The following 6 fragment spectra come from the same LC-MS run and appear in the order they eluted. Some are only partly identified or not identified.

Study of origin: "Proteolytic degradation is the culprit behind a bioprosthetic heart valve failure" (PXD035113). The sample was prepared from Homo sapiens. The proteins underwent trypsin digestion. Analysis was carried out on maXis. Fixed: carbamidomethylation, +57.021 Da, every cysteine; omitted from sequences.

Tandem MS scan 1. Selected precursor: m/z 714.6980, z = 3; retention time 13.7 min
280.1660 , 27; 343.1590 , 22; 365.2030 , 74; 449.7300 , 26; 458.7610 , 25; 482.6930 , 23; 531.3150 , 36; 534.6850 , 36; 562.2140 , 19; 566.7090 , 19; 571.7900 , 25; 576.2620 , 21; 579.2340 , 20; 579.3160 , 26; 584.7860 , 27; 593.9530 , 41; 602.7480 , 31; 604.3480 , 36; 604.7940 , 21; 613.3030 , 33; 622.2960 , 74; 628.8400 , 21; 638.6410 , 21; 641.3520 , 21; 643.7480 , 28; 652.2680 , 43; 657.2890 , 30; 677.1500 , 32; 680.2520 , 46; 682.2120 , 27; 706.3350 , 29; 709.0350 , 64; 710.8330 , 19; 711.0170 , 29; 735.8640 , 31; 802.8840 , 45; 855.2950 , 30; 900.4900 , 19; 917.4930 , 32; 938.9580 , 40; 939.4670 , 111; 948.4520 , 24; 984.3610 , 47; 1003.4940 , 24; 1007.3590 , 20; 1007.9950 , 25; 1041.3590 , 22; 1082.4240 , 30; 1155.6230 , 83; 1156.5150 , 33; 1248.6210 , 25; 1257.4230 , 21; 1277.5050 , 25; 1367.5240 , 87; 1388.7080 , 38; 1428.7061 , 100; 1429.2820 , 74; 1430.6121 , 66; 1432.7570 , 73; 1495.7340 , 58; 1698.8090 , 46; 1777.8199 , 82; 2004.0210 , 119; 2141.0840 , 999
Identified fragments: 531.3150 y5; 917.4930 y9; 1155.6230 y11; 1777.8199 y16; 938.9580 y17²⁺; 613.3030 b10²⁺; 706.3350 b12²⁺; 1698.8090 b15; 900.4900 y9-NH3; 604.7940 b10-NH3²⁺; 939.4670 b17-NH3²⁺; 709.0350 parent-NH3³⁺
ID: HKVYACEVTHQ[+0.9840]GLSSPVTK 0.35
Neutral mass: 2141.072 Da

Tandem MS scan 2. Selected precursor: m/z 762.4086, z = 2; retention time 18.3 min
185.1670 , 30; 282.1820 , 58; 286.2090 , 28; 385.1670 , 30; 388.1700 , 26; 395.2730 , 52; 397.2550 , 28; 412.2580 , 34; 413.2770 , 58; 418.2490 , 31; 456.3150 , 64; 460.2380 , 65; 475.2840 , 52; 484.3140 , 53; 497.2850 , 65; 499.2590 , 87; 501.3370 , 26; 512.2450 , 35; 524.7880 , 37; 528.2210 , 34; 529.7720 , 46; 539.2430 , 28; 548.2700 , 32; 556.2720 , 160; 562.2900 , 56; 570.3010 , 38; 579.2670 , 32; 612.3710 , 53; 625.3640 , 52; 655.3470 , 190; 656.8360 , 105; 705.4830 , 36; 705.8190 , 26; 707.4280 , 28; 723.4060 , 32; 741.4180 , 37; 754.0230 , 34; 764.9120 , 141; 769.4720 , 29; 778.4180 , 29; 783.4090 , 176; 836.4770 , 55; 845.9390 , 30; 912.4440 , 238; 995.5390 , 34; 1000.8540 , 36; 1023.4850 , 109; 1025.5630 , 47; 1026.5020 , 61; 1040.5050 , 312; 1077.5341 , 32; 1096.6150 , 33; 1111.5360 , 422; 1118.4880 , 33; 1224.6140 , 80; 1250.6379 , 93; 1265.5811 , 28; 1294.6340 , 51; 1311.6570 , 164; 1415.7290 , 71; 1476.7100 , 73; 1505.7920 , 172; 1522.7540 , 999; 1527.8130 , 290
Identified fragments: 499.2590 y5; 556.2720 y6; 655.3470 y7; 783.4090 y8; 912.4440 y9; 1040.5050 y10; 1111.5360 y11; 1224.6140 y12; 1311.6570 y13; 413.2770 b4; 484.3140 b5; 612.3710 b6; 741.4180 b7; 1025.5630 b10; 539.2430 y6-NH3; 1023.4850 y10-NH3; 512.2450 y10-NH3²⁺; 1294.6340 y13-NH3; 282.1820 b3-H2O; 395.2730 b4-H2O; 723.4060 b7-H2O; 185.1670 a2
ID: VLSLAQEQVGGS[-18.0106]PEK 0.45; or VLSLAQEQVGGSPE[-18.0106]K 0.35
Localization is not certain.
Neutral mass: 1522.803 Da

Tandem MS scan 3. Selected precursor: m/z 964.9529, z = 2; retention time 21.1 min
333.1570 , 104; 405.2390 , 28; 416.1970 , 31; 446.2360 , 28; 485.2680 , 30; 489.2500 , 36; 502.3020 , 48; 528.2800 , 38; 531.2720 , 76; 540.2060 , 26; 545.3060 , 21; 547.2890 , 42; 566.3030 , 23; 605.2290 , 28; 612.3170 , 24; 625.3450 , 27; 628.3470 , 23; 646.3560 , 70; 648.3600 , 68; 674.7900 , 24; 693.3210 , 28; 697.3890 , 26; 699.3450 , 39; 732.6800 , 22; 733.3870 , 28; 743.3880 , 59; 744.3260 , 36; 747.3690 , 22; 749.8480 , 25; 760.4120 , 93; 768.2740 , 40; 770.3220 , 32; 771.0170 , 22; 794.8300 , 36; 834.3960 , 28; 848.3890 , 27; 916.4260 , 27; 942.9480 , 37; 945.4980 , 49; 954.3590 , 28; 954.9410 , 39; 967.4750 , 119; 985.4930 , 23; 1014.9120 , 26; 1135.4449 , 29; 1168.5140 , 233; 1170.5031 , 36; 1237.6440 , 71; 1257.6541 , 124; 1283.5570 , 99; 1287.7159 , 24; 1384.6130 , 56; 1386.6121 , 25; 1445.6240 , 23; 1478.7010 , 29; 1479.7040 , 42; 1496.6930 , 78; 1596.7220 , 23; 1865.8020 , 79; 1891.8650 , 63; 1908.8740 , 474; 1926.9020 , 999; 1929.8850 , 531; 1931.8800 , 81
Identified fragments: 1168.5140 y11; 1283.5570 y12; 1384.6130 y13; 1596.7220 y15; 834.3960 y16²⁺; 333.1570 b3; 545.3060 b5; 646.3560 b6; 528.2800 b5-NH3; 628.3470 b6-H2O
ID: FNAVLTN[+0.9840]PQGDYDTSTGK 0.55; or FNAVLTNPQGDYDTSTGK selected as M+1 0.15
Either deamidation, or the instrument picked a heavier isotope.
Neutral mass: 1927.891 Da

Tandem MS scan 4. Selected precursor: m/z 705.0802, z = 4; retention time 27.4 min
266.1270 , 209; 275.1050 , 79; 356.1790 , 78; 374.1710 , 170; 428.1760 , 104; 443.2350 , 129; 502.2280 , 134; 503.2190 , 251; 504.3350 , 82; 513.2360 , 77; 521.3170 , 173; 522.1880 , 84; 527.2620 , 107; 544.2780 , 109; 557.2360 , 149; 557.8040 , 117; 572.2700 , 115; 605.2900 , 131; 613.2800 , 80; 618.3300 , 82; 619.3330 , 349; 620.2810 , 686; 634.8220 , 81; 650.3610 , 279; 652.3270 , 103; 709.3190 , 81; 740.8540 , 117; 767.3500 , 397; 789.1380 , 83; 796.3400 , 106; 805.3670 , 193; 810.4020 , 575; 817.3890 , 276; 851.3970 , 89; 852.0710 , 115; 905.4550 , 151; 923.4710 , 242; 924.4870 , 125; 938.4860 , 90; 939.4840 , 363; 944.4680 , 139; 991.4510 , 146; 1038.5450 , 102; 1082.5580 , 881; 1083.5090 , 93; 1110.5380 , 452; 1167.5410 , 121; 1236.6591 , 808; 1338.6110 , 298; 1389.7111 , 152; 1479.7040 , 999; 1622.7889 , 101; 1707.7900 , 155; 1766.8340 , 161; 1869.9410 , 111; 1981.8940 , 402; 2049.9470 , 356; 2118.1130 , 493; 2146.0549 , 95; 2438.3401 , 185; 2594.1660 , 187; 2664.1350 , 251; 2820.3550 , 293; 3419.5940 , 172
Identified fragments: 521.3170 y4; 650.3610 y5; 810.4020 y6; 923.4710 y7; 1167.5410 y9; 1479.7040 y12; 1707.7900 y14; 851.3970 y21³⁺; 266.1270 b2; 620.2810 b5; 767.3500 b6; 605.2900 b10²⁺; 1338.6110 b11; 905.4550 y7-H2O; 709.3190 b12-H2O²⁺; 374.1710 internal EFP; 428.1760 internal PTND; 502.2280 internal PQEF; 572.2700 internal PT[-18.0106]YVE
ID: HQPQEFPT[-18.0106]YVEPTNDEICEAFRK 0.80
Neutral mass: 2816.292 Da

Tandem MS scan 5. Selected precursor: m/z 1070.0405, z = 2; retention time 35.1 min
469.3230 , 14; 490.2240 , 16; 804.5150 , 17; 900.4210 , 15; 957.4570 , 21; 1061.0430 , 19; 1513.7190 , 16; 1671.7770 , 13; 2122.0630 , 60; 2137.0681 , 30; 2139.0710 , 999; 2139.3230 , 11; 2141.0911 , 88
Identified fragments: 490.2240 y4; 1513.7190 y14; 1671.7770 y16; 900.4210 y17²⁺; 1061.0430 parent-H2O²⁺; 2139.0710 parent
ID: ILLQGTPVAQMT[-18.0106]EDAVDAER 0.15; or ILLQGTPVAQMTED[-18.0106]AVDAER 0.10; or ILLQGTPVAQMTE[-18.0106]DAVDAER 0.10
Localization is not certain.
Neutral mass: 2138.066 Da

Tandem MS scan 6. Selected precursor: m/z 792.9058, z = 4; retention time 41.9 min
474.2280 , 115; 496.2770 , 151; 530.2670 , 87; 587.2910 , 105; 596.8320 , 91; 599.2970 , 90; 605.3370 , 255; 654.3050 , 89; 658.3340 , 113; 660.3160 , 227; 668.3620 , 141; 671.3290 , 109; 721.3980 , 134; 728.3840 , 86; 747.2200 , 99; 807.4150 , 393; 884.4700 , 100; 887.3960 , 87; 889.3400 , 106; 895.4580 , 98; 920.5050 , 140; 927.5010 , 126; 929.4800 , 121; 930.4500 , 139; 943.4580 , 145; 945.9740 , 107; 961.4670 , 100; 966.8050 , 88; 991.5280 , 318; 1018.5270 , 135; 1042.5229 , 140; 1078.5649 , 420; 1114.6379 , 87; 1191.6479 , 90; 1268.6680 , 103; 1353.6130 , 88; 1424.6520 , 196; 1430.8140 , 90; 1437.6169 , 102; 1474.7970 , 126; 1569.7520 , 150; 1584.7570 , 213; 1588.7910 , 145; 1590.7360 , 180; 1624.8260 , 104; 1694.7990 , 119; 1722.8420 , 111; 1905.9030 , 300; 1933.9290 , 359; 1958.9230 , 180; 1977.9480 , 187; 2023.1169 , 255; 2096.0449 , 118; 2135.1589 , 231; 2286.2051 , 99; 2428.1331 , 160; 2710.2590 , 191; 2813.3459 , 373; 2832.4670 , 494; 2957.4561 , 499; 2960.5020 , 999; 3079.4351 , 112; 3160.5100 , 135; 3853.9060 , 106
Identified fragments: 807.4150 y7; 920.5050 y8; 991.5280 y9; 496.2770 y9²⁺; 1078.5649 y10; 1191.6479 y11; 1977.9480 b19; 728.3840 y14-H2O²⁺; 895.4580 b9-NH3
ID: K[+27.9949]VADALTNAVAHVDDM[+15.9949]PNALSALSDLHAHK 0.40
Neutral mass: 3167.594 Da